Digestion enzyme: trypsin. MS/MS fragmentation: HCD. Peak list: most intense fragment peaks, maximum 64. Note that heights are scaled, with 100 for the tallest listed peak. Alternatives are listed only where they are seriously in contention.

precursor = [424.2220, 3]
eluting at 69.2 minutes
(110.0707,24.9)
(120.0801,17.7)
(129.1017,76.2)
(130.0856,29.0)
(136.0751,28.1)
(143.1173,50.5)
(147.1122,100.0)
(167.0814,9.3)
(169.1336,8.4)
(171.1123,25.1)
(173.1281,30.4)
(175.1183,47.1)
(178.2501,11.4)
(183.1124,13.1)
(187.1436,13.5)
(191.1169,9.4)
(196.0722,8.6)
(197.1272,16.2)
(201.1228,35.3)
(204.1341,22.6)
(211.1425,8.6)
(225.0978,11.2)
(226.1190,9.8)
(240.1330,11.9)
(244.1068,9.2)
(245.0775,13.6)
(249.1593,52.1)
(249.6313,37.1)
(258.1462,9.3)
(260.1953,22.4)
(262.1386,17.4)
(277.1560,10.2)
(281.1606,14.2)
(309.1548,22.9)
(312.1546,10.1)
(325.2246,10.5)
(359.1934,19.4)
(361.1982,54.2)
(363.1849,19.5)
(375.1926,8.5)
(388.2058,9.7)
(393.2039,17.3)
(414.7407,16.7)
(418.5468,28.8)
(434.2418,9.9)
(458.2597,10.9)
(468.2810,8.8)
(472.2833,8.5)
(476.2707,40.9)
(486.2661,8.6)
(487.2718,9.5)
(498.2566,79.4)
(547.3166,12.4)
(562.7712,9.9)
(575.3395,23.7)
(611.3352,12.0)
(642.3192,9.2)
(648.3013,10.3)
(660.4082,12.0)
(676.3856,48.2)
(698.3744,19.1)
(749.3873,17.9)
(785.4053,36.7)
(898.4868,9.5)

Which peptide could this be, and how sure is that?
KEDLSSIHWR
Confidence in the match: 0.99
Close rivals: nothing close

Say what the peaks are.
immonium H = 110.0707, y(1) = 175.1183, b(2)-H2O = 240.1330, y(3)++ = 249.6313, b(2) = 258.1462, y(2) = 361.1982, y(6)++ = 393.2039, precursor-NH3+++ = 418.5468, y(3) = 498.2566, y(9)-H2O++ = 562.7712, y(4) = 611.3352, y(5) = 698.3744, y(6) = 785.4053, y(7) = 898.4868

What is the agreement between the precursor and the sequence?
By calculation the m/z is 424.2228, which means an error of -1.9 ppm.

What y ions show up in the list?
y1, y2, y3, y4, y5, y6 and y7.

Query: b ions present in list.
b2.